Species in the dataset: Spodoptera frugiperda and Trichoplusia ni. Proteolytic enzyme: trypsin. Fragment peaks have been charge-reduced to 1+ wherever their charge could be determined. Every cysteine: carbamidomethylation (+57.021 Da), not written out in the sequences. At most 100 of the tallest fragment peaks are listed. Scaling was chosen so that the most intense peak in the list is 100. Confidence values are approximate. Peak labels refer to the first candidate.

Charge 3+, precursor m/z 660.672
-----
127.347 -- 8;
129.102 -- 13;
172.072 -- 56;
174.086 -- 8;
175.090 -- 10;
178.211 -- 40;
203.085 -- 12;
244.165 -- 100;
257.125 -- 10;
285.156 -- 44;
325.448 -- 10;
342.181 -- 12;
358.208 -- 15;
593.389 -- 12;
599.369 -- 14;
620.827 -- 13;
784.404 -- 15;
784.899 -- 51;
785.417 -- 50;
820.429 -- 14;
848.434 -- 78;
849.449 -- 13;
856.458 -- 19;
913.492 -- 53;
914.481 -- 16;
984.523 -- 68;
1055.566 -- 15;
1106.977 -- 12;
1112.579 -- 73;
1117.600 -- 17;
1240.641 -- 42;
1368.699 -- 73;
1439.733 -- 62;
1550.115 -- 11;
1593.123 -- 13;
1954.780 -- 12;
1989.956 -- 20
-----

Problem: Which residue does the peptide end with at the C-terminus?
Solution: Lysine, symbol K.

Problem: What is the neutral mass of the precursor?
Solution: Evaluating 3 × (m/z − 1.00728) gives 1978.994 Da.

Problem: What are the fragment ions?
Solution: 599.369: y6+ | 785.417: y8+ | 856.458: y9+ | 913.492: y10+ | 984.523: y11+ | 1055.566: y12+ | 1112.579: y13+ | 1240.641: y15+ | 620.827: y15++ | 1368.699: y17+ | 1439.733: y18+ | 784.404: y20++ | 848.434: y22++ | 172.072: b2+ | 285.156: b3+ | 342.181: b4+ | 129.102: y1-H2O+ | 257.125: int GAGA

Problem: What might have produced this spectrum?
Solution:
* NGLGAGAAGAGAGAAGAGEGARPAK (0.99)

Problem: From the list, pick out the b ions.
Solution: b2, b3 and b4.

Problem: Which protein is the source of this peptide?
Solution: Fragile X mental retardation syndrome-related protein 1 (LOC113496729, A0A7E5VU29, Trichoplusia ni), residues 562 to 586.